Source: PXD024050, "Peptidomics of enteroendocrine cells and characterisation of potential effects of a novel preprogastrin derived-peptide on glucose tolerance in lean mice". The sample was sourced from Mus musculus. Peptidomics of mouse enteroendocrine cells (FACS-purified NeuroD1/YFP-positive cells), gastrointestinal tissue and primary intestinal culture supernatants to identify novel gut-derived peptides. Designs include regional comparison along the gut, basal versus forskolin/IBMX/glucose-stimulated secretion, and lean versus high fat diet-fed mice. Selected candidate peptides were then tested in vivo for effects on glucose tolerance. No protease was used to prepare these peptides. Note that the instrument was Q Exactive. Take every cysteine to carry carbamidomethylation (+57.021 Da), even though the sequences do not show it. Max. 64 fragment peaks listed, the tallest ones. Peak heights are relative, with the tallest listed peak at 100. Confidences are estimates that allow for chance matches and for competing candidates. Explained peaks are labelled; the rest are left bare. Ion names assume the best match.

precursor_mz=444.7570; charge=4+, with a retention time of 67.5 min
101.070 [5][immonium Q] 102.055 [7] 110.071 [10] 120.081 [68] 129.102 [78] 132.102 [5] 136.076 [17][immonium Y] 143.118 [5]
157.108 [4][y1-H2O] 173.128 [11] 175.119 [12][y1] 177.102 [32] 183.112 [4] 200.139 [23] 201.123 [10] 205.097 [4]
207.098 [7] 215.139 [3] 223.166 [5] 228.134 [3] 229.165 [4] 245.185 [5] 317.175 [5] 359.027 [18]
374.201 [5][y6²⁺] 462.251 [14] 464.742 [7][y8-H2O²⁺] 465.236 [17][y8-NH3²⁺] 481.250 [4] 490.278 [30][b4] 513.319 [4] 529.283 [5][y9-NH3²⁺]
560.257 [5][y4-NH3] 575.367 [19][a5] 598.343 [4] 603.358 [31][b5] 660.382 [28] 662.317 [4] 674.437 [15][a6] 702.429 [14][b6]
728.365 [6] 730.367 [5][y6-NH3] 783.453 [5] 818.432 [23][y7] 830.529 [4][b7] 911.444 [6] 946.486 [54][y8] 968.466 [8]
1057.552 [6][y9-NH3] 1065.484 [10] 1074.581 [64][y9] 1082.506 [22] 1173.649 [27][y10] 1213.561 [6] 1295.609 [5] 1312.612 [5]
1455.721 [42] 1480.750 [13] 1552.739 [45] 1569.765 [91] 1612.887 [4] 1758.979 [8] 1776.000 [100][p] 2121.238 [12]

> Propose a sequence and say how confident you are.
RYIGIVKQAGLDRMR [99%]